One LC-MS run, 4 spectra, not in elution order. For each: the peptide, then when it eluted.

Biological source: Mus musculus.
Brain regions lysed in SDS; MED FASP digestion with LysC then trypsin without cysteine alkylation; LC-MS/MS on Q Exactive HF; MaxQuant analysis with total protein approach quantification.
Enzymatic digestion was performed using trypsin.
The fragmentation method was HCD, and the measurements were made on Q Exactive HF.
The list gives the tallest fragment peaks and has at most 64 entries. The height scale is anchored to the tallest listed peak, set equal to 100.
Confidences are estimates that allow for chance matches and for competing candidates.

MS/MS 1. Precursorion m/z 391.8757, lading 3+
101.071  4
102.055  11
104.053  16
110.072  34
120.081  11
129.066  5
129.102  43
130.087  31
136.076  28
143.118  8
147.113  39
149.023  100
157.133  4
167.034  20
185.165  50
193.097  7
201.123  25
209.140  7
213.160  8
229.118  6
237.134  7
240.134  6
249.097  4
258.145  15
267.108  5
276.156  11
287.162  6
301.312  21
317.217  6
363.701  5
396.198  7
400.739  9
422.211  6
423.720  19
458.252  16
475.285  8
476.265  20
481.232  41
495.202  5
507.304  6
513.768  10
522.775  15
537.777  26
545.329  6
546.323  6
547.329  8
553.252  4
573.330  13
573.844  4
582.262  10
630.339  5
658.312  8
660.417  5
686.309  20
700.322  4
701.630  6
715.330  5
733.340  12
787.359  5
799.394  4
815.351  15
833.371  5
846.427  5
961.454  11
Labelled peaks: y1 at 147.113 | y2 at 276.156 | y6 at 733.340 | y7 at 846.427 | y7++ at 423.720 | y8 at 961.454 | y8++ at 481.232 | y9++ at 537.777 | b2 at 213.160 | y1-H2O at 129.102 | y1-NH3 at 130.087 | y2-H2O at 258.145 | y6-H2O at 715.330 | a2 at 185.165 | E immonium at 102.055
Putative peptide: VIDIDRGEEK (99%)
tR = 28.9 min

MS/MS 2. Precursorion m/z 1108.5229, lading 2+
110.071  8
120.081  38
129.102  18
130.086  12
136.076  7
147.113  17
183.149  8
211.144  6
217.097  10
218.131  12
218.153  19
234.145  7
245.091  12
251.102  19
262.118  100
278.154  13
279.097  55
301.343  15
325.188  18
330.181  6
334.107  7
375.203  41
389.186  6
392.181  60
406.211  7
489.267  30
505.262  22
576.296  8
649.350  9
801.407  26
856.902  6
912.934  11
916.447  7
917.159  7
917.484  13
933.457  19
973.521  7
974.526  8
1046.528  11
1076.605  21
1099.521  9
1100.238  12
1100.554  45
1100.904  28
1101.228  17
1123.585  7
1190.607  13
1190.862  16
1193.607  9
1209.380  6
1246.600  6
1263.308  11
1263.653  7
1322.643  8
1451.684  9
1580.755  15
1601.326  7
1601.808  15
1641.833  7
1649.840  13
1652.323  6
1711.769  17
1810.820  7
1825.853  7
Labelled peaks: y1 at 147.113 | y2 at 278.154 | y3 at 406.211 | y7 at 933.457 | y8 at 1046.528 | y9 at 1193.607 | y10 at 1322.643 | y11 at 1451.684 | y12 at 1580.755 | y13 at 1711.769 | y14++ at 912.934 | b2 at 279.097 | b3 at 392.181 | b4 at 505.262 | b14 at 1810.820 | y1-H2O at 129.102 | y1-NH3 at 130.086 | y3-NH3 at 389.186 | y7-NH3 at 916.447 | a2 at 251.102 | parent-H2O++ at 1099.521 | F immonium at 120.081 | Y immonium at 136.076
Putative peptide: DYLLMEEEFIRNQEQMK (99%)
tR = 96.7 min

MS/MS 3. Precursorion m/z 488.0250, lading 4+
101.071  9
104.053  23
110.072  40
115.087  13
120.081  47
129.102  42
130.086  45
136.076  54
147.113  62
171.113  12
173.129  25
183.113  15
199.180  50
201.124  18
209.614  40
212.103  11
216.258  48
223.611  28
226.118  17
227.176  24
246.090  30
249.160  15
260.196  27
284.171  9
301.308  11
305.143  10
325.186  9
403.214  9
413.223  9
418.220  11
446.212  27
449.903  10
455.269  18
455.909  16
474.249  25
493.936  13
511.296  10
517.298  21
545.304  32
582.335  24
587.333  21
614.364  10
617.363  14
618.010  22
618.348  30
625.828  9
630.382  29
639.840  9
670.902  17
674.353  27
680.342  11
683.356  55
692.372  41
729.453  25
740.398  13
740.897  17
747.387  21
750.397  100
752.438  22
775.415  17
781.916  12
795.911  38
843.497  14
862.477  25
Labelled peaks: y1 at 147.113 | y2 at 260.196 | y10++ at 614.364 | y11++ at 670.902 | y12++ at 752.438 | y16+++ at 618.010 | b3 at 212.103 | b5 at 446.212 | b5++ at 223.611 | b6++ at 305.143 | b11++ at 639.840 | b12++ at 683.356 | b12+++ at 455.909 | b14++ at 795.911 | y1-H2O at 129.102 | y1-NH3 at 130.086 | b12-H2O++ at 674.353 | a5 at 418.220 | int. PQV at 325.186 | Q immonium at 101.071 | H immonium at 110.072 | Y immonium at 136.076 | y16+++ M+1 at 618.348
Putative peptide: PGGPHYILRWTSPQVIK (99%)
tR = 71.3 min

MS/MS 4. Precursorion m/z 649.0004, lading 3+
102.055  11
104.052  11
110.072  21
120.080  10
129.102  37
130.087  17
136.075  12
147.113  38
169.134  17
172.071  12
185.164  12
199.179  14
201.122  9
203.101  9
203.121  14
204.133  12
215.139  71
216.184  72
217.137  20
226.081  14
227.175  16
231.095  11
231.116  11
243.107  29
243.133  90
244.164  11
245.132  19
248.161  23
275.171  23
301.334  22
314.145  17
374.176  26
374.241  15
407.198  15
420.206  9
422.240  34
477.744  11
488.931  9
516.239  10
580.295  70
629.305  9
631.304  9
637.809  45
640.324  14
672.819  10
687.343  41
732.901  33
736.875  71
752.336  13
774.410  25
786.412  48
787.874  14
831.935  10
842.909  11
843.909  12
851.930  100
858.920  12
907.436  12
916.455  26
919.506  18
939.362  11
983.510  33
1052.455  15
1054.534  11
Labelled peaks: y1 at 147.113 | y2 at 248.161 | y7 at 774.410 | y11++ at 580.295 | y12++ at 637.809 | y13++ at 687.343 | y14++ at 736.875 | y16++ at 851.930 | y17++ at 916.455 | b2 at 243.133 | b3 at 374.176 | b7 at 786.412 | y1-H2O at 129.102 | y1-NH3 at 130.087 | a2 at 215.139 | int. ET-CO at 203.101 | int. MV-CO at 203.121 | int. ET at 231.095 | int. MV at 231.116 | E immonium at 102.055 | M immonium at 104.052
Putative peptide: LEMVVVN[+0.9840]GRGDGPRSETK (90%)
tR = 46.0 min